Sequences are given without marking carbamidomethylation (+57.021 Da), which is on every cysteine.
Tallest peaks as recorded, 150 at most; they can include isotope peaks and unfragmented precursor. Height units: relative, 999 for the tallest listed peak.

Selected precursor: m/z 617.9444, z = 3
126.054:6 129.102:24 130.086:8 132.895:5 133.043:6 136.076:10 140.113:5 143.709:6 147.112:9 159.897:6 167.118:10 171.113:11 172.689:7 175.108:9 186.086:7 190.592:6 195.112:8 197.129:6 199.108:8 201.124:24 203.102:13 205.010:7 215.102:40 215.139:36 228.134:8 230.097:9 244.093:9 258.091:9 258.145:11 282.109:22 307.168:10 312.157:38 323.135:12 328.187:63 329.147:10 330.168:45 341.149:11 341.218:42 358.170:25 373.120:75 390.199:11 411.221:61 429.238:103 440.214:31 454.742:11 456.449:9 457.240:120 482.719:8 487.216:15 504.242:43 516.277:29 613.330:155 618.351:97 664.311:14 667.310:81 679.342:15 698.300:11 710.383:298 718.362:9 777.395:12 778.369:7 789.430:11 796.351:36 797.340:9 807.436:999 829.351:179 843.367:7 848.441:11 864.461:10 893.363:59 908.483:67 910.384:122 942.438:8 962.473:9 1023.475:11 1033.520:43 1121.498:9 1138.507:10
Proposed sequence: KNDVPCDLNEYNNEK
P(correct): 0.99
Alternative assignments: none found
Modifications: only the fixed ones; Calculated monoisotopic mass: 1850.8105 Da; Mass error: +0.5 ppm; Intensity explained: 29%; Backbone bonds with an ion: 10 of 14; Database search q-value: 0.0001; From protein: Uncharacterized protein LOC113500911 (LOC113500911, A0A7E5WAG9); Position in protein: 685-699; Taxon: Trichoplusia ni; Neutral mass: 1850.811 Da; Residues the ladder does not order: K1-D3, P5-C6, N13-E14
Marked peaks:
- 829.35: b7
- 910.38: y7
- 457.24: b4
- 667.31: y5
- 373.12: int PCD
- 893.36: y7-NH3
- 504.24: y4
- 312.16: int DVP
- 796.35: y6
- 440.21: b4-NH3
- 358.17: b3
- 129.10: y1-H2O
- 487.22: y4-NH3
- 390.20: y3
- 341.15: b3-NH3
- 1023.48: y8
- 258.15: y2-H2O
- 698.30: y11^2+
- 136.08: imm Y
- 1138.51: y9
- 329.15: int NDV
- 147.11: y1
- 1121.50: y9-NH3
- 942.44: b8
- 130.09: y1-NH3
- 133.04: imm C(cam)

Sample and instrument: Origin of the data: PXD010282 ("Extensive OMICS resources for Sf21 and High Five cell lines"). The study covers Spodoptera frugiperda and Trichoplusia ni. Recorded for this sample: strain: High Five; material: cells; extract: tryptic peptides, high pH reversed-phase prefractionated; method: MaxQuant Andromeda peak list, HCD FTMS. Enzyme used for proteolysis: trypsin. Peaks come from MaxQuant's processed lists, in which most multiply charged fragments are given as 1+.